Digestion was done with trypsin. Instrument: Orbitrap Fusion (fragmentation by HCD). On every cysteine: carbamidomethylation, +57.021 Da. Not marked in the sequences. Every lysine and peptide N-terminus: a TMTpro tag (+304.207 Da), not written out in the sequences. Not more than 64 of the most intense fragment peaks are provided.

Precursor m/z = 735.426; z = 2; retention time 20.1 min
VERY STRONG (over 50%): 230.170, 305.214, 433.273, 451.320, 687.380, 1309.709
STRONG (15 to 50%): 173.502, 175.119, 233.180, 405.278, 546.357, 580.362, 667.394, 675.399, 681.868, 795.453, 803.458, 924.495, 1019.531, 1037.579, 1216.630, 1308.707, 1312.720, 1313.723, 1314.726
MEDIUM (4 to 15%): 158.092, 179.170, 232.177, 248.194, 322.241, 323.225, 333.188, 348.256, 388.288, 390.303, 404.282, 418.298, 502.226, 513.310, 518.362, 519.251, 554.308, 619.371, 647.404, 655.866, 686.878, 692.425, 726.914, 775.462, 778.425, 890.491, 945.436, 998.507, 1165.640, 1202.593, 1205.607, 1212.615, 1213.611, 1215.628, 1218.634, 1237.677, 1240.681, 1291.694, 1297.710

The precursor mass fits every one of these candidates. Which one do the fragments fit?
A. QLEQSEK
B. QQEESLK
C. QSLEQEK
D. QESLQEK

A (QLEQSEK). The b and y ion matches total 12 for A, 4 for B, 6 for C and 6 for D.

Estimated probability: 0.99
Assignments: 451.320 y1 +K; 580.362 y2 +E; 667.394 y3 +S; 795.453 y4 +Q; 924.495 y5 +E; 1037.579 y6 +L; 433.273 b1 +Q; 546.357 b2 +L; 675.399 b3 +E; 803.458 b4 +Q; 890.491 b5 +S; 1019.531 b6 +E; 778.425 y4-NH3; 405.278 a1; 518.362 a2; 647.404 a3; 775.462 a4; 726.914 precursor-NH3 2+; 305.214 tag ion